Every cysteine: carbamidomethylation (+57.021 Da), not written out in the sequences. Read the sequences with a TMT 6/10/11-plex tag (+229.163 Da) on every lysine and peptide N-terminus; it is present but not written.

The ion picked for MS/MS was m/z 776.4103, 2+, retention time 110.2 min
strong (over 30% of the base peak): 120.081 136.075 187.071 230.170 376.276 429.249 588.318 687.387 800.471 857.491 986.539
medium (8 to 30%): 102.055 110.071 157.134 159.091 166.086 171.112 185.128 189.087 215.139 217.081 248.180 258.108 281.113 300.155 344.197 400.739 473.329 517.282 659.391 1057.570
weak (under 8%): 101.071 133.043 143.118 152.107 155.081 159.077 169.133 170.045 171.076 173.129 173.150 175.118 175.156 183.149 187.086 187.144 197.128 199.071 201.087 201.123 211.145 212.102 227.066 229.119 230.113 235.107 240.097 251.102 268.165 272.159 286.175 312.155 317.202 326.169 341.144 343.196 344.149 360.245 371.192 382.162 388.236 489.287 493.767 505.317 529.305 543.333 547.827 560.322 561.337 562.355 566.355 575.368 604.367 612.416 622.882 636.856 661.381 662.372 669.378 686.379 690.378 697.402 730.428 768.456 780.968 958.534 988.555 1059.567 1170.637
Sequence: SAEAVLGEALTDF - 99%
Mods: only the fixed ones
Theoretical neutral mass: 1550.8031 Da
Mass error: +1.9 ppm
Explained intensity: 52%
Bond coverage: 12 of 12
Precursor neutral mass: 1550.806 Da
Specificity: one end was not made by the enzyme
Fragment annotation:
| m/z | ion |
|---|---|
| 102.055 | imm(E) |
| 120.081 | imm(F) |
| 166.086 | y1 |
| 230.170 | whole tag |
| 240.097 | GEA-H2O internal |
| 258.108 | GEA internal |
| 268.165 | ALT-H2O internal |
| 281.113 | y2 |
| 286.175 | ALT internal |
| 300.155 | EAV internal |
| 317.202 | b1 |
| 360.245 | a2 |
| 371.192 | AEAV internal |
| 382.162 | y3 |
| 388.236 | b2 |
| 489.287 | a3 |
| 517.282 | b3 |
| 560.322 | a4 |
| 588.318 | b4 |
| 659.391 | a5 |
| 669.378 | b5-H2O |
| 687.387 | b5 |
| 800.471 | b6 |
| 857.491 | b7 |
| 958.534 | a8 |
| 986.539 | b8 |
| 1057.570 | b9 |

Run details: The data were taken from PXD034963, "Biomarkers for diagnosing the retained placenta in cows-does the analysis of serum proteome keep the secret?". Sampled organism(s): Bos taurus. Sample conditions: material: serum; time: 12-24 h after calving; mixed groups: retained placenta and physiologic puerperium samples plus pooled internal standard. Proteins were cut into peptides with trypsin. The measurements were made on Q Exactive.